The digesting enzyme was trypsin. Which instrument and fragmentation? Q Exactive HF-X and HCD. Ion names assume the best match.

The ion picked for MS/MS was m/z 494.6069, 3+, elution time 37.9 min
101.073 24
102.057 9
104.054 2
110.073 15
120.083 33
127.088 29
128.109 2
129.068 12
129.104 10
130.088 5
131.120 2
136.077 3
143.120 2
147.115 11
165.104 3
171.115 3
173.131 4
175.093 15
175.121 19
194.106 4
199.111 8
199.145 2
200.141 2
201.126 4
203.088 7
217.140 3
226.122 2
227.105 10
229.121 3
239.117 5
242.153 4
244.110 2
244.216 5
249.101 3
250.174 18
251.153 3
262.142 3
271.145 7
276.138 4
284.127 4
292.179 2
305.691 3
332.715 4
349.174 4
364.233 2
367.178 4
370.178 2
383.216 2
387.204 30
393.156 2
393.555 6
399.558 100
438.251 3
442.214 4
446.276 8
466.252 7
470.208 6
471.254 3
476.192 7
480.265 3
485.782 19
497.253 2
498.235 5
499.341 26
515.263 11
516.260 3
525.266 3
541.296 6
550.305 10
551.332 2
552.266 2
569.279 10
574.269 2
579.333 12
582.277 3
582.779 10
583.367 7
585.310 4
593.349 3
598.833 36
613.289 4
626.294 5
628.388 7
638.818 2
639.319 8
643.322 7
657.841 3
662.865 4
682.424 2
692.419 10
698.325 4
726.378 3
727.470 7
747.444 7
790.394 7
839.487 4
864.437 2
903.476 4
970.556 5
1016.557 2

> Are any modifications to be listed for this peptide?
No reportable modification.

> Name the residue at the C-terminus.
Arginine, i.e. R.

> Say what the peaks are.
175.121 (y1) | 387.204 (y3) | 194.106 (y3^2) | 515.263 (y4) | 643.322 (y5) | 790.394 (y6) | 903.476 (y7) | 1016.557 (y8) | 201.126 (b2) | 466.252 (b4) | 579.333 (b5) | 692.419 (b6) | 839.487 (b7) | 370.178 (y3-NH3) | 497.253 (y4-H2O) | 498.235 (y4-NH3) | 626.294 (y5-NH3) | 173.131 (a2) | 438.251 (a4) | 367.178 (int. TQH) | 480.265 (int. TQHI) | 101.073 (imm. Q) | 110.073 (imm. H) | 120.083 (imm. F)

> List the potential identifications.
VTQHIIFQQPDR
Reliability: very high, 99%

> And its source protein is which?
Exodeoxyribonuclease 7 large subunit (xseA, A0AB35FZW7, Leuconostoc gelidum), residues 300 to 311.